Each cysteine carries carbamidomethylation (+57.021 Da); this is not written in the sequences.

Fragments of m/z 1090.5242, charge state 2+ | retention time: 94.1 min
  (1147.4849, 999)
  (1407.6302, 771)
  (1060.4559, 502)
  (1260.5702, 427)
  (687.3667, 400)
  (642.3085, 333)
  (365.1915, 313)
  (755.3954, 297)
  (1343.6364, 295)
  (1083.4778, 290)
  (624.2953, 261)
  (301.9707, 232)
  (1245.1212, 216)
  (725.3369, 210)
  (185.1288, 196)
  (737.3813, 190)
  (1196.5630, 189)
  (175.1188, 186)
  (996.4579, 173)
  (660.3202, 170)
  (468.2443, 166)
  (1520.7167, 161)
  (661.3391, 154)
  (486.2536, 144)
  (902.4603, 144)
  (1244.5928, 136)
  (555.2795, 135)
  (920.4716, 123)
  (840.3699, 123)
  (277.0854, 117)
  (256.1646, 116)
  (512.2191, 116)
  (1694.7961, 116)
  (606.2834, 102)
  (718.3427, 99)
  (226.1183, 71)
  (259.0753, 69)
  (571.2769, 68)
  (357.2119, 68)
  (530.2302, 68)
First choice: LAATESSIFISGYDNM(+15.99)VW(+3.99)R (prob. 0.90)
Modified residues: oxidation on M16 and oxidation to kynurenine on W18 | Molecular formula: C96H146N24O32S | Bonds covered: 13 of 18 | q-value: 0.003 | Measured neutral mass: 2179.034 Da | Order not fixed by the main ion series: L1-A2, G12-Y13, N15-V17
What each peak is: 175.12 -> y1, 365.19 -> y2, 725.34 -> y5, 840.37 -> y6, 1060.46 -> y8, 1147.48 -> y9, 1260.57 -> y10, 1407.63 -> y11, 1520.72 -> y12, 1694.80 -> y14, 185.13 -> b2, 256.16 -> b3, 357.21 -> b4, 486.25 -> b5, 660.32 -> b7, 920.47 -> b9, 661.34 -> y5-CH4SO, 996.46 -> y8-CH4SO, 1083.48 -> y9-CH4SO, 1196.56 -> y10-CH4SO, 1343.64 -> y11-CH4SO, 468.24 -> b5-H2O, 555.28 -> b6-H2O, 642.31 -> b7-H2O, 755.40 -> b8-H2O, 902.46 -> b9-H2O

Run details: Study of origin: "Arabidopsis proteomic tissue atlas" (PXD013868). The sample material stems from Arabidopsis thaliana. The sample: strain: Columbia-0; genotype: wild type. The sample was digested using trypsin. Spectra were recorded on Q Exactive HF using HCD fragmentation.